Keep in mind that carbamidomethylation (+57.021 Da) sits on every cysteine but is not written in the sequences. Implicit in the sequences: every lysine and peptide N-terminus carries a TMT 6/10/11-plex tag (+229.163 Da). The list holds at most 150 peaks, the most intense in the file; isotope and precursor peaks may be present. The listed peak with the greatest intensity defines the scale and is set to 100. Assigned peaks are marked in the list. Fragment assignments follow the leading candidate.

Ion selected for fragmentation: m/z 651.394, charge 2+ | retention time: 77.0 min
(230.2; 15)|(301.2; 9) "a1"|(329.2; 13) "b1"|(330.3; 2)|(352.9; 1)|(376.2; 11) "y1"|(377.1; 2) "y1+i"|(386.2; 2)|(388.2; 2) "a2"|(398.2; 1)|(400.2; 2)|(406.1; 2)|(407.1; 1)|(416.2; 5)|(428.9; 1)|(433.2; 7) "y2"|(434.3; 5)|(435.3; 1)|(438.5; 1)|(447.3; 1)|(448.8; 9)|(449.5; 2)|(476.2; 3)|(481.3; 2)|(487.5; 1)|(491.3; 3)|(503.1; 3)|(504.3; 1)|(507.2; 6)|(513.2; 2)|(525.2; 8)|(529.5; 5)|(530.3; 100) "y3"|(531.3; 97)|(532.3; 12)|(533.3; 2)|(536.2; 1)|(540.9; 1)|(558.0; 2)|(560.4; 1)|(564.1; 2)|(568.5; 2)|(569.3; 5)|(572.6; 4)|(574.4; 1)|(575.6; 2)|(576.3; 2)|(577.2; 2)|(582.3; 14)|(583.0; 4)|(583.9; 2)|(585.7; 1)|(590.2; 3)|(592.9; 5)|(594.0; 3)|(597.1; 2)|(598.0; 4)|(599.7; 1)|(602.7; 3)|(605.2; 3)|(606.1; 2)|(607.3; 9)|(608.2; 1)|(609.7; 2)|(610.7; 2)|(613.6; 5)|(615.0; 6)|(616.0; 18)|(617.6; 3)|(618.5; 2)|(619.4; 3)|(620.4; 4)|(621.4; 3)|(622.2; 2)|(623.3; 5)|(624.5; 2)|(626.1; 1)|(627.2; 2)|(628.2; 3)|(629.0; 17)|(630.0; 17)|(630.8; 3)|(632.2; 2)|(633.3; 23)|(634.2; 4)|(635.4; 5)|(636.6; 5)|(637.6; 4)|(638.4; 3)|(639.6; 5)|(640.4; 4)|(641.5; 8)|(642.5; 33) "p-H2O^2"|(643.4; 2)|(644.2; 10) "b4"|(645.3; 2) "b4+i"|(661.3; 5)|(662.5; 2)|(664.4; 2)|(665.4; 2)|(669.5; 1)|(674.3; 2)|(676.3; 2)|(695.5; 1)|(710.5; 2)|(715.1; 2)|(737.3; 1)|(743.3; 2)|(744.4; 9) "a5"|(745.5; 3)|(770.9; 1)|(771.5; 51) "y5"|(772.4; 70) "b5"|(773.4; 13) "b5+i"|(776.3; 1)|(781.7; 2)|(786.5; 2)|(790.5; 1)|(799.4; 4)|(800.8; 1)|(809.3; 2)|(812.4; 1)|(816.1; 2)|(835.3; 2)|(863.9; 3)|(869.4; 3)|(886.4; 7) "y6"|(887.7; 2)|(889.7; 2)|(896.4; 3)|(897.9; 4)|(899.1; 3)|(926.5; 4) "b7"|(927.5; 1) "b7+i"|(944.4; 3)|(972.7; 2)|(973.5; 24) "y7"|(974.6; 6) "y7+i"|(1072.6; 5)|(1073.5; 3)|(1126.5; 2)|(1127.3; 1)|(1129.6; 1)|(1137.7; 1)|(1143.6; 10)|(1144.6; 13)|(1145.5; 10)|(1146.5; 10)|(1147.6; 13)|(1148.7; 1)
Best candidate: VSDLQPGK
Probability: 0.99
Modified residues: only the fixed ones | Theoretical neutral mass: 1300.7756 Da | Share of listed intensity explained: 39% | Source protein: Myomesin-3 (Myom3, A2ABU4) | Location: 865-872 | Order not shown by the fragments: none

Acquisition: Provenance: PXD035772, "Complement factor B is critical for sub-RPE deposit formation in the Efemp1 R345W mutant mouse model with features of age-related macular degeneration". Source organism: Mus musculus. The protease used was trypsin. Mass spectrometer Orbitrap Fusion Lumos, fragmentation CID. Fragments were measured at unit resolution, so match them within 0.5 m/z.